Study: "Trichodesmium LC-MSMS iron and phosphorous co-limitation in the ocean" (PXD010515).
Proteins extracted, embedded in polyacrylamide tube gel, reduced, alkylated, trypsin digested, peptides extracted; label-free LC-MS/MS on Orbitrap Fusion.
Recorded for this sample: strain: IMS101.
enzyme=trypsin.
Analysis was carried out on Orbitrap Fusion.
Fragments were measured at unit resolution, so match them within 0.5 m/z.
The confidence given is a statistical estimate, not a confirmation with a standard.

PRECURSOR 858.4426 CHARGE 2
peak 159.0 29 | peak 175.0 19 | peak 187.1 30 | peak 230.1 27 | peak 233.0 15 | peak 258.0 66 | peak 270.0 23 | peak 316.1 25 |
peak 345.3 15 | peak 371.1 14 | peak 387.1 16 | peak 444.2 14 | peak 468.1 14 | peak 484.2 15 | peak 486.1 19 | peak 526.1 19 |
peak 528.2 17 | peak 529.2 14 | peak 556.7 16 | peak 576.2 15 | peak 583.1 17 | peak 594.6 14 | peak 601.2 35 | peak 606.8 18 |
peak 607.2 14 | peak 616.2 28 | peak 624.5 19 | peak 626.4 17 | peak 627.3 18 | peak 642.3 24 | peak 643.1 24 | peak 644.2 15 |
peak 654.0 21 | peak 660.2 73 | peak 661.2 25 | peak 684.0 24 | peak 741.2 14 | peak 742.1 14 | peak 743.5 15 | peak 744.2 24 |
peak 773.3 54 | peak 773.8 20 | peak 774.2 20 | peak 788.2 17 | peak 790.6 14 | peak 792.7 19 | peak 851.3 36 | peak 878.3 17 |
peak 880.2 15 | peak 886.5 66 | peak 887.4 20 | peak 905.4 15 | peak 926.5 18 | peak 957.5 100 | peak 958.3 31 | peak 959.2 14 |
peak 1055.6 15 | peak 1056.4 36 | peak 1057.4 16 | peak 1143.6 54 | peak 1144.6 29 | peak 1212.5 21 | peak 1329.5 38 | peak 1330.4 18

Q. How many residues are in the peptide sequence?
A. 15 residues in total.

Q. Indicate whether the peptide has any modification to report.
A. No reportable modification.

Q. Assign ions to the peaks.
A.
Imm-W	159.0
y1	175.0
a2	230.1
b2	258.0
b3	387.1
y6-H2O or b5-H2O	642.3
y6 or b5	660.2
b6-H2O	741.2
y7	773.3
y8	886.5
y8 iso1	887.4
y9	957.5
y9 iso1	958.3
y10 or b9	1056.4
y11	1143.6
y11 iso1	1144.6
y12	1329.5
y12 iso1	1330.4

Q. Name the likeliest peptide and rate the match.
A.
1) AWEWSVALLPASTER: confident, 99%

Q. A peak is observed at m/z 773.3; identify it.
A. You are looking at y7 at m/z 773.3, which corresponds to the last 7 residues (LPASTER), charge 1+.